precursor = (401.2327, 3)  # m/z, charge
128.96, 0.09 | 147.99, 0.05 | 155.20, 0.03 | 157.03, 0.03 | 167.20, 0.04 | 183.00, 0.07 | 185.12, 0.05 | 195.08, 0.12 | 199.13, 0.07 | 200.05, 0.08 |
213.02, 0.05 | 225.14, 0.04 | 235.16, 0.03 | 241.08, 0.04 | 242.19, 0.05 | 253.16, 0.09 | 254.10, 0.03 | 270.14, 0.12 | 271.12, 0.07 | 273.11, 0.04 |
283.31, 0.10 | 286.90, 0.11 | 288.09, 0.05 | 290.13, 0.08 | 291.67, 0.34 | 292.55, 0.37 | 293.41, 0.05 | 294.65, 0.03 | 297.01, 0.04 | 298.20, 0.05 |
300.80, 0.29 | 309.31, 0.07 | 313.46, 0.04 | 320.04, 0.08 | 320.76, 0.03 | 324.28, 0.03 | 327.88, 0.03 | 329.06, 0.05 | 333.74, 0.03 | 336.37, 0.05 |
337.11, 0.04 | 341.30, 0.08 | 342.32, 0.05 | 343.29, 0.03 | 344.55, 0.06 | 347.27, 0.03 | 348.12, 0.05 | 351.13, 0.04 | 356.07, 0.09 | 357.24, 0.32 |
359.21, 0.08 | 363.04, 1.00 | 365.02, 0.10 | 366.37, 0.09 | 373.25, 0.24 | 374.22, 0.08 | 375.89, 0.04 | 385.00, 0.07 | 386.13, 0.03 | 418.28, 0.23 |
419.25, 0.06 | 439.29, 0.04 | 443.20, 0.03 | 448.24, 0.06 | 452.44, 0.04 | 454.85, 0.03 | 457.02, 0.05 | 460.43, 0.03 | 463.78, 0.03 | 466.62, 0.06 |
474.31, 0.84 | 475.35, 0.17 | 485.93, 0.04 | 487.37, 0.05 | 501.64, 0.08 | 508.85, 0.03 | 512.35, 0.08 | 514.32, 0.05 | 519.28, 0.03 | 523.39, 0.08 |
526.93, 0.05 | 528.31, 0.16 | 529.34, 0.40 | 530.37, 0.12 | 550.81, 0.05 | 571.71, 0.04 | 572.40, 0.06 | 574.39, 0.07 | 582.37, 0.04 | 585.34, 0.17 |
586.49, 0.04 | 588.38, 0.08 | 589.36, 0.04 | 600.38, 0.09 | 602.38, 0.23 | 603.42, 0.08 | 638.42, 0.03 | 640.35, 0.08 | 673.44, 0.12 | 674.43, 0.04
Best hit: RIMKAQALRD
Confidence in the match: near certain
PTMs: none
Molecular formula: C50H92N18O14S
Calculated mass: 1200.6761 Da
Precursor mass error: +0.1 ppm
Matched intensity: 42%
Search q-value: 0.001
Protein: Heat shock protein 90 homolog (swo1, P41887)
Protein positions: 587-596
Taxon: Schizosaccharomyces pombe
Order not fixed by the main ion series: M3-K4, A7-L8
Interpreted peaks:
* 290.13 = y(2)
* 474.31 = y(4)
* 602.38 = y(5)
* 673.44 = y(6)
* 523.39 = y(9)^2+
* 270.14 = b(2)
* 529.34 = b(4)
* 600.38 = b(5)
* 300.80 = b(5)^2+
* 365.02 = b(6)^2+
* 357.24 = b(9)^3+
* 585.34 = y(5)-17
* 253.16 = b(2)-17
* 512.35 = b(4)-17
* 291.67 = b(5)-18^2+
* 242.19 = a(2)
* 373.25 = a(3)
* 475.35 = y(4) M+1
* 530.37 = b(4) M+1
* 586.49 = y(5)-17 M+1
* 603.42 = y(5) M+1
* 674.43 = y(6) M+1

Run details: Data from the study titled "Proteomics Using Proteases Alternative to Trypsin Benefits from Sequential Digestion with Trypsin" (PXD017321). Organism(s): Schizosaccharomyces pombe OY26. Sample conditions: strain: oy26; material: whole cell lysate; extract: in-gel digest with GluC. Protein digestion was performed with Glu-C. The fragmentation method was CID, and the measurements were made on LTQ Orbitrap Elite. Expect fragment mass errors of up to 0.5 m/z.